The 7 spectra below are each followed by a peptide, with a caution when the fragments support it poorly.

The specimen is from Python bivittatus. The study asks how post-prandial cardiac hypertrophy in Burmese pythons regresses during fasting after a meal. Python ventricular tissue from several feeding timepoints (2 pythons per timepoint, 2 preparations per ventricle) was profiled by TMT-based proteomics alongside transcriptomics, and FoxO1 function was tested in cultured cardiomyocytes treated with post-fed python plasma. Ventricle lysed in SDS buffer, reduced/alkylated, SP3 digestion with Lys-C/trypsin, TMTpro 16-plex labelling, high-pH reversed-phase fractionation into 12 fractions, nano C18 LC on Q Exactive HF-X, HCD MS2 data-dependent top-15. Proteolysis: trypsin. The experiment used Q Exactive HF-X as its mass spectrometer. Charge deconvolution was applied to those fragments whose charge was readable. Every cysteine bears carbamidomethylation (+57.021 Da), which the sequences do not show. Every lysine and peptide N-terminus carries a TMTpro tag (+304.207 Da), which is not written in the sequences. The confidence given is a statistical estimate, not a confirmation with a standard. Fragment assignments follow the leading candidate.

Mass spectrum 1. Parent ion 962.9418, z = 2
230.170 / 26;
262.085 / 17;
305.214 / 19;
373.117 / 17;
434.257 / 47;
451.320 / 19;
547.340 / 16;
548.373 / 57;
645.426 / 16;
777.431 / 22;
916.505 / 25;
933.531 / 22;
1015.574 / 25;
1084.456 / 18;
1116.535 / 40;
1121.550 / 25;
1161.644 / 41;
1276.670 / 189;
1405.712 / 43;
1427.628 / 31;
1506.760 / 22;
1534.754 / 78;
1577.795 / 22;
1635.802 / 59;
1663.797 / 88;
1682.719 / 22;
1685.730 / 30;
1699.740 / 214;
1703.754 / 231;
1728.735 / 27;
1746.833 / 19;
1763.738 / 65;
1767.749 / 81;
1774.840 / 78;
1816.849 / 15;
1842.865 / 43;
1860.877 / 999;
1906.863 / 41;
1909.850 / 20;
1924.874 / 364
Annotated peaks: none made
Candidate: none found

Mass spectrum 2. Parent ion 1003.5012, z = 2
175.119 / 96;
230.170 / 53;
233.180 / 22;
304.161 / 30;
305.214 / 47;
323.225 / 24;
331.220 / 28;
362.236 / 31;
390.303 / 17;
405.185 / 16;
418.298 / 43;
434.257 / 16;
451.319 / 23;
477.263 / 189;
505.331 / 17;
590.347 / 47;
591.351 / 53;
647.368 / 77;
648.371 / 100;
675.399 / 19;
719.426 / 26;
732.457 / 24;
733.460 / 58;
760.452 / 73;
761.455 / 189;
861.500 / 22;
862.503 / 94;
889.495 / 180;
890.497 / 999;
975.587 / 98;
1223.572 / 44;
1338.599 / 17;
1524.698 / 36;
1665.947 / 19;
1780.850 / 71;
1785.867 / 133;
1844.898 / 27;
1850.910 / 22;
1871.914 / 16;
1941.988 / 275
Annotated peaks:
mz,ion
175.119,y1+
305.214,tag ion
390.303,a1+
418.298,b1+
505.331,b2+
719.426,b4+
1223.572,y10-CH4SO+
1338.599,y11-CH4SO+
1524.698,y13-CH4SO+
Candidate: LSVDNEESYMLVM[Oxidation]R (0.35) / LSVDNEESYM[Oxidation]LVMR (0.35) / something else (0.30)

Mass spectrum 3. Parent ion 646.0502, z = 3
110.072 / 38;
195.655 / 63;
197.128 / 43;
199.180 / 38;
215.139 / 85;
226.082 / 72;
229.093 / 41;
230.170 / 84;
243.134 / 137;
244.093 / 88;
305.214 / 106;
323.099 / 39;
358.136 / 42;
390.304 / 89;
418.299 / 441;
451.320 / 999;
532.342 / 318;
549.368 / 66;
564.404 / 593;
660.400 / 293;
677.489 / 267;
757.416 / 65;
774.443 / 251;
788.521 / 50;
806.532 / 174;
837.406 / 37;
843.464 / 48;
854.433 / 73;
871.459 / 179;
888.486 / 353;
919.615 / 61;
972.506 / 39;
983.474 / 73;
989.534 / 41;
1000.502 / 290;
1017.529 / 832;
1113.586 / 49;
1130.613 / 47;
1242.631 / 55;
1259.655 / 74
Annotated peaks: none made
Candidate: unknown

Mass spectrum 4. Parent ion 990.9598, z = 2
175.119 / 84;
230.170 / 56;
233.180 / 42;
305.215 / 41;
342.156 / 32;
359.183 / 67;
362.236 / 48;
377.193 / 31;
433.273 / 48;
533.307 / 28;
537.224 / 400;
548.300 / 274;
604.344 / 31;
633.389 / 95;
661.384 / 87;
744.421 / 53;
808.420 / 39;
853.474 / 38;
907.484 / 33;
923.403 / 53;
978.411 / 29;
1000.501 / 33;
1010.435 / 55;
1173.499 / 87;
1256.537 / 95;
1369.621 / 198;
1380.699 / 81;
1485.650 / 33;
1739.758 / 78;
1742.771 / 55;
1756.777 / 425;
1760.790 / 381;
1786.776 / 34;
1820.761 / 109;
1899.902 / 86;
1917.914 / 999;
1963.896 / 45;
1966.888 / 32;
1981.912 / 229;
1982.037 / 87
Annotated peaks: none made
Candidate: unassigned

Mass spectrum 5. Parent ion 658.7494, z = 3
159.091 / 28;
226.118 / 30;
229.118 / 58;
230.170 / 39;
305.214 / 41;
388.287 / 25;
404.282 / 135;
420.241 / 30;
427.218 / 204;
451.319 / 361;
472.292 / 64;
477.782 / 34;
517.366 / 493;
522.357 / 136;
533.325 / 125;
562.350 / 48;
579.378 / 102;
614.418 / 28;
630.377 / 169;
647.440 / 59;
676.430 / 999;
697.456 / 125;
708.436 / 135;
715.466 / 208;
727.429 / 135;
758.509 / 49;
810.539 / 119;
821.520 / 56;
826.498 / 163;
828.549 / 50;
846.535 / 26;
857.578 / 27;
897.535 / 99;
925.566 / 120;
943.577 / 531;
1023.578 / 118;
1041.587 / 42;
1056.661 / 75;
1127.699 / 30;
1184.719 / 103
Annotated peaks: none made
Candidate: not identified

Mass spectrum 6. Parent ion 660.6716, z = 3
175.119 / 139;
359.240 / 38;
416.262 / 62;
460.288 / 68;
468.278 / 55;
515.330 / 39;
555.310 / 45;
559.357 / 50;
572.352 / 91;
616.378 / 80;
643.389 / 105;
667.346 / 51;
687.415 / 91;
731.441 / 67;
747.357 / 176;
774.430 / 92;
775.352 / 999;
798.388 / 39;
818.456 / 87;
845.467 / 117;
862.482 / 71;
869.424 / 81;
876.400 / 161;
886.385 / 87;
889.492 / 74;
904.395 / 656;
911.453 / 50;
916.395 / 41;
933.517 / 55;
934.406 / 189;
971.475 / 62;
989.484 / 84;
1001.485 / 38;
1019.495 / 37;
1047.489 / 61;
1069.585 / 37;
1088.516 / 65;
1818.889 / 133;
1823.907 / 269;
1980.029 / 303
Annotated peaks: none made
Candidate: no confident match

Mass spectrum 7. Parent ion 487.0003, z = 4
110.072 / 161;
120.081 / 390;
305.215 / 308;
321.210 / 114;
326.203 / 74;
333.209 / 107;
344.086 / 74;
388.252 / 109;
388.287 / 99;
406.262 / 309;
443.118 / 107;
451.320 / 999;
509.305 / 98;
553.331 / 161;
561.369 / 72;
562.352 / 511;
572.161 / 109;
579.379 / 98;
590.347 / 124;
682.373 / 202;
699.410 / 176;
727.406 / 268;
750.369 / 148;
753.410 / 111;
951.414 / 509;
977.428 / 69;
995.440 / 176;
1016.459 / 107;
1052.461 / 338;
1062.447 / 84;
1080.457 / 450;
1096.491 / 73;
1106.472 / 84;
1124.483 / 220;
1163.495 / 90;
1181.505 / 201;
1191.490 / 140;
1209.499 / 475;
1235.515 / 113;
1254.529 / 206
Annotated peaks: none made
Candidate: unassigned